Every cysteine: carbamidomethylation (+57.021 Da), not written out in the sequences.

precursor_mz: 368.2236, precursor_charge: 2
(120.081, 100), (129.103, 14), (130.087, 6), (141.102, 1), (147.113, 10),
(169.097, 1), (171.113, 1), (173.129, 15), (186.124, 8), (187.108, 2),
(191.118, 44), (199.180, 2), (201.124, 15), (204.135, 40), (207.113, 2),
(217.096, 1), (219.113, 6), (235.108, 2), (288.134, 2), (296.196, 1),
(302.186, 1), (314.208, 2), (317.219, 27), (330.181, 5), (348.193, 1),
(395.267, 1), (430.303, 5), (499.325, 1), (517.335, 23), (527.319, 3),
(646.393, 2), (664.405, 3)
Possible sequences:
1. AFSLLGK [very strong, 99%]
Modified residues: none; Formula: C35H58N8O9; Monoisotopic mass: 734.4327 Da; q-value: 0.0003; Neutral mass: 734.433 Da; Cleavage: one end was not made by the enzyme; Order taken from the database: none
Fragment matches: [(120.081, "imm. F"), (129.103, "y1-H2O"), (130.087, "y1-NH3"), (147.113, "y1"), (171.113, "internal LG"), (173.129, "internal SL-CO"), (186.124, "y2-H2O"), (187.108, "y2-NH3"), (191.118, "a2"), (201.124, "internal SL"), (204.135, "y2"), (207.113, "internal FS-CO"), (217.096, "internal FS-H2O"), (219.113, "b2"), (235.108, "internal FS"), (288.134, "b3-H2O"), (296.196, "internal SLL-H2O"), (314.208, "internal SLL"), (317.219, "y3"), (330.181, "internal FSL-H2O"), (348.193, "internal FSL"), (430.303, "y4"), (499.325, "y5-H2O"), (517.335, "y5"), (646.393, "y6-H2O"), (664.405, "y6")]

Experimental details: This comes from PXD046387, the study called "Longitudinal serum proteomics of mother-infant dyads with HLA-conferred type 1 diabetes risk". Material from Homo sapiens was analysed. Recorded for this sample: material: serum; clinical group: HLA-conferred type 1 diabetes risk; time: time of delivery. Proteins were subjected to digestion with trypsin. The measurements used Q Exactive HF as the mass spectrometer and HCD for fragmentation.